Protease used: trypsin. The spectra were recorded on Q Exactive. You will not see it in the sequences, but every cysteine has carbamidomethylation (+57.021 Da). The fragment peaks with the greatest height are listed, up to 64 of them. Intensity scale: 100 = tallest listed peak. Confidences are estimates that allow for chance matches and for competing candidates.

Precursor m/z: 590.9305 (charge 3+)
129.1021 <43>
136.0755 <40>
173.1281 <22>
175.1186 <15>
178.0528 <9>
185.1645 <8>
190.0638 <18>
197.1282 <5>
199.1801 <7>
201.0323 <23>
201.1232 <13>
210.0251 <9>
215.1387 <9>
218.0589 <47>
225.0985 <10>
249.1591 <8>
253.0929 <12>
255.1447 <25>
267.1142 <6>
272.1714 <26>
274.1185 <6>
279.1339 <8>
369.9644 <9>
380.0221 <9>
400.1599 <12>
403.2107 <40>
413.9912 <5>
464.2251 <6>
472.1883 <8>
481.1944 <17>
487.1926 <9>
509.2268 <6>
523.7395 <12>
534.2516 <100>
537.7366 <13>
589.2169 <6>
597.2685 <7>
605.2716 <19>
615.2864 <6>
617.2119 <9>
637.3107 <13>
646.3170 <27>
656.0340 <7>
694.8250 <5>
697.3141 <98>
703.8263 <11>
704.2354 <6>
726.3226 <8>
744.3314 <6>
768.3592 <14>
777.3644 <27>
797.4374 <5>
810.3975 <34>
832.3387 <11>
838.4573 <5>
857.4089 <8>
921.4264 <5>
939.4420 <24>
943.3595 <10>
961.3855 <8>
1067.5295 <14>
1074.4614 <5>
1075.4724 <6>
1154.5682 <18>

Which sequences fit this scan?
1. GCFDHSKELYMMPR - very high

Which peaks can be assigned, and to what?
imm. Y	136.0755
y1	175.1186
a2	190.0638
b2	218.0589
int(HS)	225.0985
int(DH)	253.0929
y2-NH3	255.1447
y2	272.1714
int(FDH)	400.1599
y3	403.2107
b8-H2O 2+	472.1883
b8 2+	481.1944
int(FDHS)	487.1926
y4	534.2516
b9 2+	537.7366
a5	589.2169
b5	617.2119
y10-H2O 2+	637.3107
y10 2+	646.3170
y11-H2O 2+	694.8250
y5	697.3141
y11 2+	703.8263
y12-H2O 2+	768.3592
y12 2+	777.3644
y6	810.3975
b7	832.3387
y7-H2O	921.4264
y7	939.4420
b8	961.3855
y8	1067.5295
b9	1074.4614
b9 iso1	1075.4724
y9	1154.5682